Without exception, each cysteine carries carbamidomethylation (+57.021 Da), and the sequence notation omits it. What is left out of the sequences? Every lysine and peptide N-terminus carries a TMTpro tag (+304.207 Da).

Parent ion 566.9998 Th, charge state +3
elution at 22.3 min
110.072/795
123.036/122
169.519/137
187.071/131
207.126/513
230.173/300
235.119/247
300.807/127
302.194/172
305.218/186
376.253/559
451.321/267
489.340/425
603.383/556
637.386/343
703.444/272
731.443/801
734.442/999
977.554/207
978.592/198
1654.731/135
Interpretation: ALNQPHPGEK
Conf.: firm
Modifications: only the fixed ones; Formula: C63[13C]14H125N17[15N]4O21; Matched intensity: 81%; Bond coverage: 7 of 9; Protein match: Telomeric repeat-binding factor 2 (Terf2, O35144); Species: Mus musculus; Neutral mass: 1697.978 Da; Residues the ladder does not order: P5-H6, G8-E9
Peak labels: 110.072 imm H | 187.071 int. GE | 207.126 int. PH-CO | 235.119 int. PH | 305.218 cleaved tag | 376.253 b1 | 451.321 y1 | 489.340 b2 | 603.383 b3 | 637.386 y3 | 703.444 a4 | 731.443 b4 | 734.442 y4

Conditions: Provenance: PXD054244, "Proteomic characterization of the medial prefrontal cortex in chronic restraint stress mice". The sample was taken from Mus musculus. Recorded for this sample: material: medial prefrontal cortex. The protease here was trypsin. Instrument of acquisition: Orbitrap Fusion Lumos.